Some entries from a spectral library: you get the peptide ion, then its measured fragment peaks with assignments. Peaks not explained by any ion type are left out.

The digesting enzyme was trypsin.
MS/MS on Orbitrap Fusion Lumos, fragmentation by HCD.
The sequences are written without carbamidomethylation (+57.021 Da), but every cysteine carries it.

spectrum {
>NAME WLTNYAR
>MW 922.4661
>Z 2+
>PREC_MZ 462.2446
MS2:
136.077;27.9 = imm(Y)
159.093;40.6 = imm(W)
175.120;29.7 = y1
272.178;34.9 = a2
409.221;7.0 = y3
523.267;16.8 = y4
624.316;100.0 = y5
719.387;8.5 = y6-18
737.402;61.1 = y6
}
Posterior probability: 0.99

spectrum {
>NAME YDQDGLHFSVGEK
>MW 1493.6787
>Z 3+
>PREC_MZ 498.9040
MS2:
120.082;7.6 = imm(F)
129.103;15.4 = y1-18
130.088;9.8 = y1-17
136.077;100.0 = imm(Y)
147.114;19.3 = y1
251.105;16.1 = a2
279.100;8.9 = b2
333.179;16.6 = y3
402.209;16.3 = y7(2+)
487.263;15.0 = y9(2+)
519.283;17.5 = y5
544.776;13.5 = y10(2+)
599.802;14.0 = y11-18(2+)
600.291;26.4 = y11-17(2+)
657.309;9.7 = y12-18(2+)
803.413;22.1 = y7
973.525;8.0 = y9
1088.547;14.2 = y10
}
Posterior probability: 0.99

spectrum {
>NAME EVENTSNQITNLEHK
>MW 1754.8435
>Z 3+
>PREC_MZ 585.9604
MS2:
102.056;9.9 = a1
110.072;11.7 = imm(H)
129.103;10.1 = y1-18
147.114;11.2 = y1
201.125;59.5 = a2
211.110;23.4 = b2-18
216.100;13.1 = int(NT)
226.085;14.0 = int(EN-18)
229.120;12.9 = b2
243.111;11.5 = int(NQ)
244.094;10.7 = int(EN)
266.163;13.4 = y2-18
267.111;8.3 = int(EH)
284.173;33.1 = y2
356.195;9.2 = int(NQI)
395.208;8.8 = y3-18
413.217;13.8 = y3
526.305;13.5 = y4
555.249;8.3 = b5-18
592.316;14.1 = y10(2+)
640.346;24.6 = y5
642.832;9.4 = y11(2+)
723.387;11.0 = y6-18
724.362;8.5 = y6-17
741.396;100.0 = y6
854.480;40.3 = y7
965.512;10.5 = y8-17
982.544;9.9 = y8
1096.585;13.9 = y9
1183.608;11.8 = y10
}
Posterior probability: 0.99

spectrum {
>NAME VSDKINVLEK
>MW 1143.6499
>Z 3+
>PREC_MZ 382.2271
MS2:
129.103;100.0 = y1-18
130.087;28.7 = y1-17
147.114;38.0 = y1
159.114;9.0 = a2
175.073;6.0 = int(SD-28)
186.125;9.0 = int(NV-28)
203.068;5.4 = int(SD)
214.121;15.4 = int(NV)
228.136;18.3 = int(IN)
243.136;5.8 = int(LE)
244.132;12.4 = int(DK)
258.147;38.2 = y2-18
276.157;25.3 = y2
313.153;10.9 = int(SDK-18)
327.205;35.8 = int(INV)
331.164;6.8 = int(SDK)
389.242;26.6 = y3
422.272;12.4 = y7(2+)
444.249;17.4 = int(SDKI)
488.312;10.0 = y4
585.332;5.3 = y5-17
602.357;37.1 = y5
640.338;5.9 = b6-17
657.363;23.8 = b6
715.442;42.6 = y6
843.534;8.6 = y7
}
Posterior probability: 0.99

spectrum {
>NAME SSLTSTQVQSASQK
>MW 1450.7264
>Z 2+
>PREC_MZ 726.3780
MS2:
270.146;53.8 = b3-18
362.203;52.5 = y3
520.275;72.8 = y5
631.307;39.1 = y6-17
648.335;70.8 = y6
747.410;91.5 = y7
875.458;40.5 = y8
976.515;100.0 = y9
1063.544;74.2 = y10
1164.594;84.2 = y11
}
Posterior probability: 0.99

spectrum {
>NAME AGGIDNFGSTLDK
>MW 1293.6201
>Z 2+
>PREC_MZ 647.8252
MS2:
129.067;7.3 = b2
129.103;6.4 = y1-18
143.119;25.7 = int(GI-28)
147.114;7.7 = y1
171.114;5.8 = int(GI)
186.089;18.6 = b3
228.136;5.1 = int(GGI)
229.121;5.4 = int(ID)
230.080;4.8 = int(DN)
262.143;18.6 = y2
343.164;6.4 = int(IDN)
375.227;12.1 = y3
414.203;5.0 = b5
476.275;14.7 = y4
511.220;7.0 = b6-17
563.308;12.4 = y5
620.331;65.1 = y6
767.401;40.6 = y7
864.414;5.7 = y8-17
881.445;37.6 = y8
978.460;6.7 = y9-18
979.451;9.0 = y9-17
996.472;100.0 = y9
1109.560;4.4 = y10
1166.580;5.5 = y11
}
Posterior probability: 0.99